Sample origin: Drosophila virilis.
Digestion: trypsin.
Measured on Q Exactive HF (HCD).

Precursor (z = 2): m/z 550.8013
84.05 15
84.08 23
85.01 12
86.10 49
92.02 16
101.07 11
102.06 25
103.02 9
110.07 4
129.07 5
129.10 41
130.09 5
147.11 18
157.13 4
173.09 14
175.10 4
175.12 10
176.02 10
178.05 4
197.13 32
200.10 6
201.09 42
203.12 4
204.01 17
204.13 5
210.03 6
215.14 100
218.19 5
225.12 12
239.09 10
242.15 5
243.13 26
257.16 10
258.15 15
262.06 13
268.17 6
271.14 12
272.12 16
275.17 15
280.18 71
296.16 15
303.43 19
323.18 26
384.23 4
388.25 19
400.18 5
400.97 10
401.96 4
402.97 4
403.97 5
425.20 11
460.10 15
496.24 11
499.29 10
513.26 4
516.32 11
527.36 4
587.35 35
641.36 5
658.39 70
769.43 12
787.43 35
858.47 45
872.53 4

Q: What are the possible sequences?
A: ELAEAAQLQK (secure)

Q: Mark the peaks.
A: 84.05 (imm. E-H2O); 84.08 (imm. K-NH3); 86.10 (imm. L/I); 101.07 (imm. Q); 102.06 (a1); 129.10 (y1-H2O); 130.09 (y1-NH3); 147.11 (y1); 173.09 (int AE-CO); 200.10 (int AQ); 201.09 (int AE); 215.14 (a2); 225.12 (b2-H2O); 242.15 (int QL); 243.13 (b2); 257.16 (y2-H2O); 258.15 (y2-NH3); 271.14 (int AAQ); 272.12 (int AEA); 275.17 (y2); 296.16 (b3-H2O); 384.23 (int AAQL); 388.25 (y3); 400.18 (int EAAQ); 425.20 (b4-H2O); 496.24 (b5-H2O); 499.29 (y4-NH3); 516.32 (y4); 587.35 (y5); 641.36 (y6-NH3); 658.39 (y6); 769.43 (y7-H2O); 787.43 (y7); 858.47 (y8)

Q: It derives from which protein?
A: Protein male-specific lethal-3 (msl-3, Q9NBL2), residues 85 to 94; number of other genes with the same peptide: 2.